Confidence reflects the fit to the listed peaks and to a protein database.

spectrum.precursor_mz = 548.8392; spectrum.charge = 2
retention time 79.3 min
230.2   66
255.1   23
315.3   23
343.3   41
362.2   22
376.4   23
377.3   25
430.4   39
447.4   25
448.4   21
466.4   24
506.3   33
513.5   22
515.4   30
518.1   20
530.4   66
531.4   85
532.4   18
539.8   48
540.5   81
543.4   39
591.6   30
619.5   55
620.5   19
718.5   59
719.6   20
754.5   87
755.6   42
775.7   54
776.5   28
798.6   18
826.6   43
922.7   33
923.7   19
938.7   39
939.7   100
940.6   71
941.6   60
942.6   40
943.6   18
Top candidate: (+229.16)-IYIVGFR
Match probability: 0.99
Formula: C51[13C]4H86N11[15N]O11 | Share of listed intensity explained: 38% | Bonds covered: 6 of 6 | Taxon: Synechococcus elongatus
Peak identities:
230.2   66 = unknown
255.1   23 = unknown
315.3   23 = a1
343.3   41 = b1
362.2   22 = y3-NH3
376.4   23 = unknown
377.3   25 = unknown
430.4   39 = unknown
447.4   25 = unknown
448.4   21 = unknown
466.4   24 = unknown
506.3   33 = b2
513.5   22 = unknown
515.4   30 = unknown
518.1   20 = unknown
530.4   66 = unknown
531.4   85 = unknown
532.4   18 = unknown
539.8   48 = prec-H2O++
540.5   81 = unknown
543.4   39 = unknown
591.6   30 = a3 or y5
619.5   55 = b3
620.5   19 = b3 isotope
718.5   59 = b4
719.6   20 = b4 isotope
754.5   87 = y6
755.6   42 = y6 isotope
775.7   54 = b5
776.5   28 = b5 isotope
798.6   18 = unknown
826.6   43 = unknown
922.7   33 = b6
923.7   19 = b6 isotope
938.7   39 = unknown
939.7   100 = unknown
940.6   71 = unknown
941.6   60 = unknown
942.6   40 = unknown
943.6   18 = unknown

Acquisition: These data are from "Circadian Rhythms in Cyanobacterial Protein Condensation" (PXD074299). Sample from Synechococcus elongatus PCC 7942 = FACHB-805. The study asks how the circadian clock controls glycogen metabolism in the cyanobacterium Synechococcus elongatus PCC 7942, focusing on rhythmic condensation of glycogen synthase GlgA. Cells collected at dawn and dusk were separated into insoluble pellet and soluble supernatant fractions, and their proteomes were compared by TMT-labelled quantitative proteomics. Recorded for this sample: strain: PCC 7942; time: dusk; extract: soluble supernatant fraction. The proteins were cleaved with trypsin. MS instrument: Orbitrap Fusion Lumos | fragmentation: CID. Fragment tolerance: 0.5 m/z.